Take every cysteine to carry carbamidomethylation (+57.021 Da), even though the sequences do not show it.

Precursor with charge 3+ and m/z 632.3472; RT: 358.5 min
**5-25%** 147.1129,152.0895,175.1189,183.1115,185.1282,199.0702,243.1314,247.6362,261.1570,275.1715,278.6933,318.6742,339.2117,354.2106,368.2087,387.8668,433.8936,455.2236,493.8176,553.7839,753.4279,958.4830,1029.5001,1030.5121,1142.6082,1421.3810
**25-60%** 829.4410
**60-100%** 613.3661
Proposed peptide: APKGAQTVIAESEPEVLR
Reliability: fairly confident, 90%
PTMs: none; Cleavages seen: 6 of 17; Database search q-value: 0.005; Order not fixed by the main ion series: A1-G4, A5-V8, I9-A10, S12-E13, P14-L17
Peak assignments:
m/z 175.1189: y1
m/z 185.1282: int(IA)
m/z 318.6742: b7-18^2
m/z 354.2106: b4
m/z 368.2087: b8-18^2
m/z 613.3661: y5
m/z 753.4279: b8
m/z 829.4410: y7
m/z 958.4830: y8
m/z 1142.6082: y10

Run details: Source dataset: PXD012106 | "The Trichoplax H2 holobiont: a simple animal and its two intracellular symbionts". The sample analysed here came from Trichoplax sp. H2. Sample details: material: whole animals. The protease here was trypsin. Measured on Q Exactive (HCD).